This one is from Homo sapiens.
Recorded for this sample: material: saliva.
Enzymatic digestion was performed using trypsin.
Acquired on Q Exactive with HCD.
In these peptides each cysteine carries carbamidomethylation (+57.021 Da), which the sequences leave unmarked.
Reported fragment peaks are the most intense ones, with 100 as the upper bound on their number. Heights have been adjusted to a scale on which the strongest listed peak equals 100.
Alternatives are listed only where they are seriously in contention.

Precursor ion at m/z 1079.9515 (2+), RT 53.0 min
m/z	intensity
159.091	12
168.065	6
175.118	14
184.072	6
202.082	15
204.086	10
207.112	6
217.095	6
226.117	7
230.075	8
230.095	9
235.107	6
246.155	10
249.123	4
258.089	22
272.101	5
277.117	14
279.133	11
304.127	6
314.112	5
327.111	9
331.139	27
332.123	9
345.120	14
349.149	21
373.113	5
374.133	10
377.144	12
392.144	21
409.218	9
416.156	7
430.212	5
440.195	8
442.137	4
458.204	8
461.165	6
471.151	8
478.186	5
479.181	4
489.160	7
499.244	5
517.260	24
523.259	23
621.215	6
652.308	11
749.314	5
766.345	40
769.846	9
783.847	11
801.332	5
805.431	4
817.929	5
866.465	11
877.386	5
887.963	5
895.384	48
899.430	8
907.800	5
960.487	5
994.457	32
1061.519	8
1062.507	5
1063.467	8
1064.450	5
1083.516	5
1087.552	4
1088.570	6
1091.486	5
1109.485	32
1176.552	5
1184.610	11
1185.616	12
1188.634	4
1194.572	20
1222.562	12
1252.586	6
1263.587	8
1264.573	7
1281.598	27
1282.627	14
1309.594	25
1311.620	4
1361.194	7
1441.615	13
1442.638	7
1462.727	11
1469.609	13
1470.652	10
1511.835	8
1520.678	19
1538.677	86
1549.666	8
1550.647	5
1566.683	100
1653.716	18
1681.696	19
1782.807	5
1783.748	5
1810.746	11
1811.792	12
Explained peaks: 175.118: y1, 246.155: y2, 409.218: y3, 523.259: y4, 652.308: y5, 766.345: y6, 895.384: y7, 994.457: y8, 1109.485: y9, 1222.562: y10, 1309.594: y11, 1469.609: y12, 1566.683: y13, 783.847: y13^2, 1681.696: y14, 1810.746: y15, 202.082: b2, 349.149: b3, 478.186: b4, 749.314: y6-NH3, 877.386: y7-H2O, 1549.666: y13-NH3, 184.072: b2-H2O, 331.139: b3-H2O, 332.123: b3-NH3, 461.165: b4-NH3, 207.112: int. SF-CO, 217.095: int. SF-H2O, 230.095: int. PC-CO, 235.107: int. SF, 249.123: int. FE-CO, 258.089: int. PC, 277.117: int. FE, 327.111: int. PCS-H2O, 345.120: int. PCS, 374.133: int. FED-H2O, 392.144: int. FED, 458.204: int. PCSL
Peptide candidates: {"NSFEDPCSLS[Formyl]VENENYAR": 0.75}
Measured neutral mass: 2157.888 Da